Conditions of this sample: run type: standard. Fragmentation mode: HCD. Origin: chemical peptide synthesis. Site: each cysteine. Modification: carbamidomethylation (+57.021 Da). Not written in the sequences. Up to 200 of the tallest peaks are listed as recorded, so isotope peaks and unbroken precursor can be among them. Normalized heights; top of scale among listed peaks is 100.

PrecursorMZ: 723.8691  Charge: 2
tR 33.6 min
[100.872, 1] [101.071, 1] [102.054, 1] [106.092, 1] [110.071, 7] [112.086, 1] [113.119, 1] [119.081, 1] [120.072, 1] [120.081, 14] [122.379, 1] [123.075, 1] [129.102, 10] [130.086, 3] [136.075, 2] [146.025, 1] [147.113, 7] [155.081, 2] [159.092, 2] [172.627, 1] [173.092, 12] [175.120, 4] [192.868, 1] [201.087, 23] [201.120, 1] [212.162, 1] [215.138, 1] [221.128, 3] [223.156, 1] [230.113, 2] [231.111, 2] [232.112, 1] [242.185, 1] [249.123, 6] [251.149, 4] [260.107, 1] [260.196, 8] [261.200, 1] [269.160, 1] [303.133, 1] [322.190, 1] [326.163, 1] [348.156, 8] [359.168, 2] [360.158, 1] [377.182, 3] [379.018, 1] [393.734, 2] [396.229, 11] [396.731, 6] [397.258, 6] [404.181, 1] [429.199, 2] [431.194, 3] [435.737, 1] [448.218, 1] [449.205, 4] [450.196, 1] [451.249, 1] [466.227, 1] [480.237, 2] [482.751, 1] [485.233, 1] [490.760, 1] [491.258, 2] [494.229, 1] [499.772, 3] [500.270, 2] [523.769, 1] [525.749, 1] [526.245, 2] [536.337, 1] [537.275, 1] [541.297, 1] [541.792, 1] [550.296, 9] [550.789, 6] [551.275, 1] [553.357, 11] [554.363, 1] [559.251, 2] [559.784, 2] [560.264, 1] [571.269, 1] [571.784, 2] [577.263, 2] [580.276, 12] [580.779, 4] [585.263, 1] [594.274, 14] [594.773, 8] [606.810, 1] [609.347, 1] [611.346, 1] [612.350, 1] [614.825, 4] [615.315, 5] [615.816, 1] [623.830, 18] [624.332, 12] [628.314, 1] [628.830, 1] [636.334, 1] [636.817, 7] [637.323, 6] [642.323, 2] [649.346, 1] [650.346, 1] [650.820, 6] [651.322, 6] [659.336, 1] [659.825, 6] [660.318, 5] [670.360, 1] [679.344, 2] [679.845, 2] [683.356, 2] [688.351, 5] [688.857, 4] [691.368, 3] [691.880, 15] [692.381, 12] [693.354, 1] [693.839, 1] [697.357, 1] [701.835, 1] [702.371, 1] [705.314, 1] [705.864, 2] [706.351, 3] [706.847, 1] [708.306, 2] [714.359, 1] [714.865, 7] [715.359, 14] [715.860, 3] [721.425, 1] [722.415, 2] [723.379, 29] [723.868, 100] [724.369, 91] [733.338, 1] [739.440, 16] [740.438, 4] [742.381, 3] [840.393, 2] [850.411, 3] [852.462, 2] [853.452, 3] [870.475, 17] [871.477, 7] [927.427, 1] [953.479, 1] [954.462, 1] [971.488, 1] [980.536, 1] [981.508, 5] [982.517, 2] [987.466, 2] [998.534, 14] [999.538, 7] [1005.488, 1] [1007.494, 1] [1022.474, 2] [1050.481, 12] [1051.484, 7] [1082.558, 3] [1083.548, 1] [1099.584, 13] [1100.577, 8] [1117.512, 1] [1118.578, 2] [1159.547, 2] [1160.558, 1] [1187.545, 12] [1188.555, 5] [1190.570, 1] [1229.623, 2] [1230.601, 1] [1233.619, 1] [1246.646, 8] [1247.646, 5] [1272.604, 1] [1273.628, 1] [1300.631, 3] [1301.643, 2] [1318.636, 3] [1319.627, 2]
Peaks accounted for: 147.113 y1 +K, 260.196 y2 +L, 397.258 y3 +H, 553.357 y4 +R, 739.440 y5 +W, 870.475 y6 +M, 435.737 y6++, 998.534 y7 +Q, 499.772 y7++, 1099.584 y8 +T, 550.296 y8++, 1246.646 y9 +F, 623.830 y9++, 688.351 y10++ +E, 201.087 b2 +AE, 348.156 b3 +F, 449.205 b4 +T, 577.263 b5 +Q, 708.306 b6 +M, 1050.481 b8 +WR, 525.749 b8++, 1187.545 b9 +H, 594.274 b9++, 1300.631 b10 +L, 650.820 b10++, 129.102 y1-H2O, 130.086 y1-NH3, 242.185 y2-H2O, 536.337 y4-NH3, 853.452 y6-NH3, 981.508 y7-NH3, 491.258 y7-NH3++, 1082.558 y8-NH3, 541.297 y8-H2O++, 1229.623 y9-NH3, 614.825 y9-H2O++, 615.315 y9-NH3++, 679.344 y10-H2O++, 431.194 b4-H2O, 559.251 b5-H2O, 585.263 b9-H2O++, 173.092 a2, 1159.547 a9, 714.865 precursor-H2O++, 715.359 precursor-NH3++, 723.868 precursor++, 221.128 internal FT-CO, 223.156 internal HL-CO, 230.113 internal TQ, 231.111 internal FT-H2O, 232.112 internal QM-CO, 249.123 internal FT, 251.149 internal HL, 260.107 internal QM, 377.182 internal FTQ, 101.071 immonium Q, 102.054 immonium E, 110.071 immonium H, 112.086 immonium R-NH3, 120.081 immonium F, 159.092 immonium W, 261.200 y2 isotope, 500.270 y7++ isotope, 554.363 y4 isotope, 594.773 b9++ isotope, 615.816 y9-NH3++ isotope, 624.332 y9++ isotope, 651.322 b10++ isotope, 679.845 y10-H2O++ isotope, 688.857 y10++ isotope, 715.860 precursor-NH3++ isotope, 724.369 precursor++ isotope, 740.438 y5 isotope, 871.477 y6 isotope, 982.517 y7-NH3 isotope, 999.538 y7 isotope, 1051.484 b8 isotope, 1100.577 y8 isotope, 1160.558 a9 isotope, 1188.555 b9 isotope, 1247.646 y9 isotope, 1301.643 b10 isotope
Candidate: AEFTQMWRHLK, probability 99%
Molecular formula: C66H99N19O16S
Precursor error: -0.1 ppm
Cleavages seen: 10 of 10
Residues the ladder does not order: none